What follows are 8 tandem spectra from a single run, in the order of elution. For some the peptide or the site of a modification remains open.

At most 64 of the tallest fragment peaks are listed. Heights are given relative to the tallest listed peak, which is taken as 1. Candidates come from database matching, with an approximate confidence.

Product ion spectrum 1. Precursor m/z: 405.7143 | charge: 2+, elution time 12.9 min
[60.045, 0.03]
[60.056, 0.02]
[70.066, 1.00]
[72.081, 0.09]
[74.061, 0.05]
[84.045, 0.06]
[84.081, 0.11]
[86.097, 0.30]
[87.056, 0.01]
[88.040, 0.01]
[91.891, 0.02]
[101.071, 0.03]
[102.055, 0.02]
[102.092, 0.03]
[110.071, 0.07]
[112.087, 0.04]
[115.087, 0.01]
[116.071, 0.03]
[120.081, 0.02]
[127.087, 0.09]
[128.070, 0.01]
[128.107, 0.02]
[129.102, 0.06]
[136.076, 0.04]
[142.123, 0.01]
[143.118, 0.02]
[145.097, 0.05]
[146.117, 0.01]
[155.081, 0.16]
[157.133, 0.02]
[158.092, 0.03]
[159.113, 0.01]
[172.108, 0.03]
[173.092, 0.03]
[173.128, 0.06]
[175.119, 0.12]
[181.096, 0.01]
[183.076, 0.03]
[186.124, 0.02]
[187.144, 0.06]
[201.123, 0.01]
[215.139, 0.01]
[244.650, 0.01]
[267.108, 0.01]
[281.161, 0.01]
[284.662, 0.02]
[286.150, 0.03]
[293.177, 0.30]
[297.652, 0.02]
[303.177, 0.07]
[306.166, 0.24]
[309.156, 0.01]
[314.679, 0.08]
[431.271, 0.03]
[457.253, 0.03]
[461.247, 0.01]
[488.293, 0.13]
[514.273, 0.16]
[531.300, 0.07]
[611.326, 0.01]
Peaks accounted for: no assignments
Potential peptides: none found
Measured neutral mass: 809.414 Da

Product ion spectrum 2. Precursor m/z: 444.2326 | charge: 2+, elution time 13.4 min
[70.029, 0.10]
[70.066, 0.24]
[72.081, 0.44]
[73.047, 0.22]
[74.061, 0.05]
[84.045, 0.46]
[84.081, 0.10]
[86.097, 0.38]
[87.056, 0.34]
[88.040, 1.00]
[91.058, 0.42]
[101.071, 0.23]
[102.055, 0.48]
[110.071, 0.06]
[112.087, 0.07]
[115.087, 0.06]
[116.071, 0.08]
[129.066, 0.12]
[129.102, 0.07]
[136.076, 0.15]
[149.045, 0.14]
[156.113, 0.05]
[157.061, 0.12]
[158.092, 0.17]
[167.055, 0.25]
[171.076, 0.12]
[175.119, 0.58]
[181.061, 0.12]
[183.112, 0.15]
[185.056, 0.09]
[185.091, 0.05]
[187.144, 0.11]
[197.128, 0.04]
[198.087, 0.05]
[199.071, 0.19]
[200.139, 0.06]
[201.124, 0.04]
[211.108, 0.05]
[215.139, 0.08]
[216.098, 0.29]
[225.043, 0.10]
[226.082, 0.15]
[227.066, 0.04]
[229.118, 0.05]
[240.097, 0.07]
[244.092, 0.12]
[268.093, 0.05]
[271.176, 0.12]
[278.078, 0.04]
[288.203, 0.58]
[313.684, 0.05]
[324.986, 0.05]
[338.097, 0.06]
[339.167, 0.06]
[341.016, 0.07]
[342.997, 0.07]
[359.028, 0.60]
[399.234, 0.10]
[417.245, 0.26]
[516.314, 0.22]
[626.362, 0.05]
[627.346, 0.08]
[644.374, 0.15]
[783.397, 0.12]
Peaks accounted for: 175.119: y1 +R | 288.203: y2 +I | 417.245: y3 +E | 516.314: y4 +V | 644.374: y5 +Q | 244.092: b2 +NE | 158.092: y1-NH3 | 271.176: y2-NH3 | 399.234: y3-H2O | 626.362: y5-H2O | 627.346: y5-NH3 | 313.684: y5-H2O++ | 226.082: b2-H2O | 227.066: b2-NH3 | 87.056: a1 | 216.098: a2 | 72.081: imm(V) | 84.045: imm(E-H2O) | 86.097: imm(L/I) | 101.071: imm(Q) | 102.055: imm(E) | 112.087: imm(R-NH3)
Potential peptides:
1) NEQVEIR [90%]
Elemental formula: C36H62N12O14; Measured neutral mass: 886.451 Da

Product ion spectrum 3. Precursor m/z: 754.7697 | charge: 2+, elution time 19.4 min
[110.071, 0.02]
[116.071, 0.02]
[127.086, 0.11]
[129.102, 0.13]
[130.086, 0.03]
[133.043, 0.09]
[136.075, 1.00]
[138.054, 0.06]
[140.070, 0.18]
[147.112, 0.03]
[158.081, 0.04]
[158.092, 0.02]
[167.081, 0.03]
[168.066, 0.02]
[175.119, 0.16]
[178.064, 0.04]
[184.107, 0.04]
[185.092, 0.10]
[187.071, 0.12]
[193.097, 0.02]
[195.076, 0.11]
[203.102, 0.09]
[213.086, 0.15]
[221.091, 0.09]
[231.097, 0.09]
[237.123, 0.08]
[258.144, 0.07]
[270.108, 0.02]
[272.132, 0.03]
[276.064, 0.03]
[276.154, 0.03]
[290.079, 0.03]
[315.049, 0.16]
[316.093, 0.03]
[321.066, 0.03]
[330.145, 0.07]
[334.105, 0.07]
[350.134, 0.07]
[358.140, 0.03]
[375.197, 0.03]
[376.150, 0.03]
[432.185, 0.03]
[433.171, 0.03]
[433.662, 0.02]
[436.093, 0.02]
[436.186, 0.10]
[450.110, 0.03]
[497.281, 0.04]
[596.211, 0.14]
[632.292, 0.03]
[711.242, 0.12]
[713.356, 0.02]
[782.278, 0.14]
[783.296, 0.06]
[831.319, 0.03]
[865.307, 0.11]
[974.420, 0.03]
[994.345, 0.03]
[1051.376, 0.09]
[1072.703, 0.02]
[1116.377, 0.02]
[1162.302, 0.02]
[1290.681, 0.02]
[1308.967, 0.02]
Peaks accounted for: 147.112: y1 +K | 276.154: y2 +E | 436.186: y3 +C[+57.0215] | 596.211: y4 +C[+57.0215] | 711.242: y5 +D | 782.278: y6 +A | 231.097: b2 +ET | 129.102: y1-H2O | 130.086: y1-NH3 | 258.144: y2-H2O | 1051.376: y9-CH4SO | 213.086: b2-H2O | 376.150: b3-H2O | 433.171: b4-H2O | 203.102: a2 | 187.071: int. GE | 193.097: int. YG-CO | 221.091: int. YG | 276.064: int. DC[+57.0215] | 290.079: int. C[+57.0215]E | 316.093: int. GEM[+15.9949]-H2O | 321.066: int. C[+57.0215]C[+57.0215] | 334.105: int. GEM[+15.9949] | 350.134: int. YGE | 436.093: int. DC[+57.0215]C[+57.0215] | 450.110: int. C[+57.0215]C[+57.0215]E | 133.043: imm(C(cam)) | 136.075: imm(Y)
Potential peptides:
1) ETYGEM[+15.9949]ADC[+57.0215]C[+57.0215]EK [99%]
Elemental formula: C58H89N15O26S3; Organism: Vicugna pacos; Measured neutral mass: 1507.525 Da

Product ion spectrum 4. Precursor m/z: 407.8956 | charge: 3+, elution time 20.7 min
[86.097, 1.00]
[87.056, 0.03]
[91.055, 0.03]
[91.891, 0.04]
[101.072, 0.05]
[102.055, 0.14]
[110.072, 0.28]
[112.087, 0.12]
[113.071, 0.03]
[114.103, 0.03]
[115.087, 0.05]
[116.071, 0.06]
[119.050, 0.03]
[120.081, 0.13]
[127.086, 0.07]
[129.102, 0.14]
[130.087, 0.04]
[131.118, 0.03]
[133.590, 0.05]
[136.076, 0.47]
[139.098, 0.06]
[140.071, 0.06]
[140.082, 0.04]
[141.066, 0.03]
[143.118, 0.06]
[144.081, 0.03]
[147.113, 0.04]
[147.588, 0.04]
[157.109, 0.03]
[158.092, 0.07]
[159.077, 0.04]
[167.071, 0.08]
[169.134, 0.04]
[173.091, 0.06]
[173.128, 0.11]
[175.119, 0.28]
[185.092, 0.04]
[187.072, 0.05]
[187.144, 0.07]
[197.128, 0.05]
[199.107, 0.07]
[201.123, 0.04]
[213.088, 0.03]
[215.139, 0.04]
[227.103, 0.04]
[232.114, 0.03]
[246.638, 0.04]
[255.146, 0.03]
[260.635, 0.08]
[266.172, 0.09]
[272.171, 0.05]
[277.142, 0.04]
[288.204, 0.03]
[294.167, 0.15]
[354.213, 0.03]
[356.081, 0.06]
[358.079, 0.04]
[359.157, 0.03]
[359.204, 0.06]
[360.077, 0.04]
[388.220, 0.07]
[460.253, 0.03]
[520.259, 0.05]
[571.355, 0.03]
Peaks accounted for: no assignments
Potential peptides: unidentified
Measured neutral mass: 1220.665 Da

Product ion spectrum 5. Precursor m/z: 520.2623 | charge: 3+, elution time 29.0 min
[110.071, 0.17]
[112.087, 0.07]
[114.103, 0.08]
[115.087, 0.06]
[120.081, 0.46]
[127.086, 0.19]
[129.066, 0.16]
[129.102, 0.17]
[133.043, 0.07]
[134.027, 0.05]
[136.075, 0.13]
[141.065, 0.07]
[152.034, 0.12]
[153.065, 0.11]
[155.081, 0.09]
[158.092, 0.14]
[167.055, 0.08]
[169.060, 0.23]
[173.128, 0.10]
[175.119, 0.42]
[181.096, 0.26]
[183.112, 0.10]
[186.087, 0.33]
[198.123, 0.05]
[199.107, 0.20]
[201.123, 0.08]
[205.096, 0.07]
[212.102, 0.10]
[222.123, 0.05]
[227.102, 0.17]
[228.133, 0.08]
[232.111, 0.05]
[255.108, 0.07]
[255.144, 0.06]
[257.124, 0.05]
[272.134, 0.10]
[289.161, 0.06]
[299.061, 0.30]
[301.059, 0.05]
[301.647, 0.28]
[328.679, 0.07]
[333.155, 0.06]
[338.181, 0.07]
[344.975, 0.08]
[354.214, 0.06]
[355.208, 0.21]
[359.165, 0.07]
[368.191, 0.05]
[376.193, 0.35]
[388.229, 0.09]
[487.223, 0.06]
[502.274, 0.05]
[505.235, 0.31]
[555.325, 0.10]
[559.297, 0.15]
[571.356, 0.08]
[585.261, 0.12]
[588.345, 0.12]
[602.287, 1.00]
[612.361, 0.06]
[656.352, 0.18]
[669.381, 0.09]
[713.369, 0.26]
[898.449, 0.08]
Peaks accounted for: 175.119: y1 +R | 588.345: y5 | 257.124: b2 +QQ | 158.092: y1-NH3 | 110.071: imm(H) | 112.087: imm(R-NH3) | 136.075: imm(Y)
Potential peptides:
1) QQREHYEATIQR [30%]
Measured neutral mass: 1557.765 Da

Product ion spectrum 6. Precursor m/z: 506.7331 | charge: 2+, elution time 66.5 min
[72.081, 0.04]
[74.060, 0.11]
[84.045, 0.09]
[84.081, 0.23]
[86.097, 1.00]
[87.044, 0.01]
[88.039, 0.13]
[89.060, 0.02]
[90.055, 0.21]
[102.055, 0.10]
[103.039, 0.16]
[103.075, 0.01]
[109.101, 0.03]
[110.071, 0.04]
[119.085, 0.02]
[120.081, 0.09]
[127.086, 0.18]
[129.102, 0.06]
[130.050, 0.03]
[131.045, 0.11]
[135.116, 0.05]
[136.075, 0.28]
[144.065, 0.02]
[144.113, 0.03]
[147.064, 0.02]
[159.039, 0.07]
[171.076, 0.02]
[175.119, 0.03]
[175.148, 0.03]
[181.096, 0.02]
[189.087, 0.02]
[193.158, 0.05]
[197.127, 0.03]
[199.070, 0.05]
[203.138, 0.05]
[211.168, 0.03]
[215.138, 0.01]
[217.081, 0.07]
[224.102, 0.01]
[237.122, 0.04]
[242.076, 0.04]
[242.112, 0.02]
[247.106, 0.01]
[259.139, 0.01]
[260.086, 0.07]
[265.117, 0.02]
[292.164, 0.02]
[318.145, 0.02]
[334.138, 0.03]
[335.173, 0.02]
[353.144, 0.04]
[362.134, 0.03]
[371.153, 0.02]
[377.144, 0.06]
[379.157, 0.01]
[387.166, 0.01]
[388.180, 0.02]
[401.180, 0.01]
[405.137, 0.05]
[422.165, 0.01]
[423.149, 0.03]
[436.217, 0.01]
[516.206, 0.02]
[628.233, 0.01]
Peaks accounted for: no assignments
Potential peptides: unassigned
Measured neutral mass: 1011.452 Da

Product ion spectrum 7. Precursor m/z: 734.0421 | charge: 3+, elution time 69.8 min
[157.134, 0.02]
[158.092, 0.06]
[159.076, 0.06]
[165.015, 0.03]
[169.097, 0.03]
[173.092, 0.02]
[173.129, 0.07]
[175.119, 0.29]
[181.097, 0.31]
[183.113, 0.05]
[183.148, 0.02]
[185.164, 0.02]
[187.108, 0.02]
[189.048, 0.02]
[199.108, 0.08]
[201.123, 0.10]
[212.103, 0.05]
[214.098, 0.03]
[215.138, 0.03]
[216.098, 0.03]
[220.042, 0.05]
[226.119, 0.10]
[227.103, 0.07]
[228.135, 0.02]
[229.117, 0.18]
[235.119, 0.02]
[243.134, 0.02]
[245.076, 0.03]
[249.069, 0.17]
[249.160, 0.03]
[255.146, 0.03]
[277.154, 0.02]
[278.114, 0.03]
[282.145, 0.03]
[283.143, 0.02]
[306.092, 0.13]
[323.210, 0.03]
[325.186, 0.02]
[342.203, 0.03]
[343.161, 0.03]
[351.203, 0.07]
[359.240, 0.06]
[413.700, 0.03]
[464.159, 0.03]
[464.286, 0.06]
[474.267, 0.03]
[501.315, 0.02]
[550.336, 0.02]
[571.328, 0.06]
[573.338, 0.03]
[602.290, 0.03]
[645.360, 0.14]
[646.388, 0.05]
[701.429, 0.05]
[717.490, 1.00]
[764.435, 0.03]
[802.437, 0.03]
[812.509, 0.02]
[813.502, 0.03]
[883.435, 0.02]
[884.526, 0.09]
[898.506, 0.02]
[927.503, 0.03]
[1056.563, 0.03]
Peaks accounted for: no assignments
Potential peptides: none found
Measured neutral mass: 2199.104 Da

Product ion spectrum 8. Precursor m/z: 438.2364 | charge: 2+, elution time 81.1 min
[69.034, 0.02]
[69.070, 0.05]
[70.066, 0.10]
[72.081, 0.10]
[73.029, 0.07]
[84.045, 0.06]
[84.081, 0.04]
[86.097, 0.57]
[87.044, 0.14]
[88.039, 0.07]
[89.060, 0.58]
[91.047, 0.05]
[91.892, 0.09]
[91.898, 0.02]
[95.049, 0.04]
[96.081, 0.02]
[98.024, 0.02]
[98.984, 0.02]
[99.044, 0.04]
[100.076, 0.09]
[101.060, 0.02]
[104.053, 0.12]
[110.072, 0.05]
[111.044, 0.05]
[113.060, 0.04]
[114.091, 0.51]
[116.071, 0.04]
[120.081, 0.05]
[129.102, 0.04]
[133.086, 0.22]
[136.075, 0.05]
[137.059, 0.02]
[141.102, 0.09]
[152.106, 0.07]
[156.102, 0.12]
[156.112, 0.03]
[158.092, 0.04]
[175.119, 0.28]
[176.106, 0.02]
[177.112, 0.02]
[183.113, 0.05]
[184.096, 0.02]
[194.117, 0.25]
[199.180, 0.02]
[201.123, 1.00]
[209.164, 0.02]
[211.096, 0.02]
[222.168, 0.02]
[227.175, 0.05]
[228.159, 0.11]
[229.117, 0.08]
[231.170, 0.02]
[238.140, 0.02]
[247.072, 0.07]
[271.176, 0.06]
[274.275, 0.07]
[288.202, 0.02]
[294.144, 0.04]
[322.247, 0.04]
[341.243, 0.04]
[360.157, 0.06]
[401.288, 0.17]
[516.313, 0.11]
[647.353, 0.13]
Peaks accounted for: 175.119: y1 +R | 288.202: y2 +L | 401.288: y3 +L | 516.313: y4 +D | 647.353: y5 +M | 229.117: b2 +DI | 360.157: b3 +M | 158.092: y1-NH3 | 271.176: y2-NH3 | 88.039: a1 | 201.123: a2 | 199.180: int. LL-CO | 227.175: int. LL | 247.072: int. MD | 86.097: imm(L/I) | 104.053: imm(M)
Potential peptides:
1) DIMDLLR [70%]
Measured neutral mass: 874.458 Da

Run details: The sample material stems from Vicugna pacos. Digest: trypsin. Tandem mass spectra were obtained on Q Exactive by means of HCD fragmentation.